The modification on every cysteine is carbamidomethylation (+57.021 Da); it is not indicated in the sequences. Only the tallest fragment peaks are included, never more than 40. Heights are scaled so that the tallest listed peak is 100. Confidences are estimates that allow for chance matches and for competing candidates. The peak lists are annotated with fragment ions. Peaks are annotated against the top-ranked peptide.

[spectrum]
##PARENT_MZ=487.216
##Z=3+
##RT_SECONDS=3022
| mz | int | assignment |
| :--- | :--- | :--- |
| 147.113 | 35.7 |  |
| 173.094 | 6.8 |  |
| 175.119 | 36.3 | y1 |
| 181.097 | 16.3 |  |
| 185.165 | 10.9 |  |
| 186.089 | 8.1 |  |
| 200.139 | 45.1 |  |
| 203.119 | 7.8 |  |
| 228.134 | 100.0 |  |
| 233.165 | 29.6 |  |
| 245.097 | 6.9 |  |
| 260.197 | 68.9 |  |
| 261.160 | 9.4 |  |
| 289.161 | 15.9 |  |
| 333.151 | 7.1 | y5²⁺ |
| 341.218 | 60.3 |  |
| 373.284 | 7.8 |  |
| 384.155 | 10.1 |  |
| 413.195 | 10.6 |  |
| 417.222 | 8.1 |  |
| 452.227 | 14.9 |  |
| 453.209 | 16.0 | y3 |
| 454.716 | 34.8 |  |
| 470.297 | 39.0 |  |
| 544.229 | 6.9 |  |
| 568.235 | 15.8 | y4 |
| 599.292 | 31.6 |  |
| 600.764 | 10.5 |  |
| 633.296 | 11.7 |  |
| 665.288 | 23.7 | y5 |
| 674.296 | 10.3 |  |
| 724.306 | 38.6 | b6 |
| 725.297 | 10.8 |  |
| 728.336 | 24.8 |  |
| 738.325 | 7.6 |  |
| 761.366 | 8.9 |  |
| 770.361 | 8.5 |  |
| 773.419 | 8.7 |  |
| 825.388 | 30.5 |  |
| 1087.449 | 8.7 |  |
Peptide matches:
#1 RYTMGDAPDYDR, probability 90%
PTMs: none; Share of listed intensity explained: 16%; Neutral mass: 1458.626 Da; Order not fixed by the main ion series: R1-D6, Y10-D11
Looks chimeric with: M(+15.99)PEFYNR [z=2] - 245.097 [b2] | 289.161 [y2] | 452.227 [y3] | 599.292 [y4] | 728.336 [y5] | 825.388 [y6]

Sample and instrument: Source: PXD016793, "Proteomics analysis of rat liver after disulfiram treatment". Organism(s): Rattus norvegicus. The sample: strain: Sprague-Dawley; material: liver; treatment: none (standard diet alone); dose: 0 mg/kg body weight; medium: standard diet; time: 12 weeks. Cleavage enzyme: trypsin. Data were collected with HCD fragmentation on Q Exactive.